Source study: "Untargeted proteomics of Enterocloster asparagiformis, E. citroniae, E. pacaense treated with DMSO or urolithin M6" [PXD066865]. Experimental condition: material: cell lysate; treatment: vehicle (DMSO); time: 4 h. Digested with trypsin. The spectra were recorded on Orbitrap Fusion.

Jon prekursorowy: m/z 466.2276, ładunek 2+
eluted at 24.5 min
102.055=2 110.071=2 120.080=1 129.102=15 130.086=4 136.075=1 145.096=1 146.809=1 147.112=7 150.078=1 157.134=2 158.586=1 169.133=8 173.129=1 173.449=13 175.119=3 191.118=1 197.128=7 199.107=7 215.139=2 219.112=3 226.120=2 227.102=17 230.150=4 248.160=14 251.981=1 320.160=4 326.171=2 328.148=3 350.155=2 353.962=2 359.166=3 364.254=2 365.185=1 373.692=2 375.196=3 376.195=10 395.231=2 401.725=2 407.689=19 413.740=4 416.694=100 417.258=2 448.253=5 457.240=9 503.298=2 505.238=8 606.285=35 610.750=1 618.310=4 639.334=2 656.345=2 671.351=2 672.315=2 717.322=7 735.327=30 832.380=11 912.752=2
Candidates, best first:
1) VPETESGGR: very high, 99%
Modified residues: none; Chemical formula: C37H62N12O16; Precursor mass error: -0.0 ppm; Intensity explained: 67%; Bonds covered: 6 of 8; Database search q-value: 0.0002; Measured neutral mass: 930.441 Da; Stretches of unproven order: S6-G8
Annotation:
ion	m/z
immonium E	102.055
a2+	169.133
y1+	175.119
b2+	197.128
internal PE-CO	199.107
internal PE	227.102
b3+	326.171
internal PET	328.148
y4-NH3+	359.166
y4+	376.195
y8-H2O++	407.689
y8++	416.694
y5+	505.238
y6+	606.285
y7-H2O+	717.322
y7+	735.327
y8+	832.380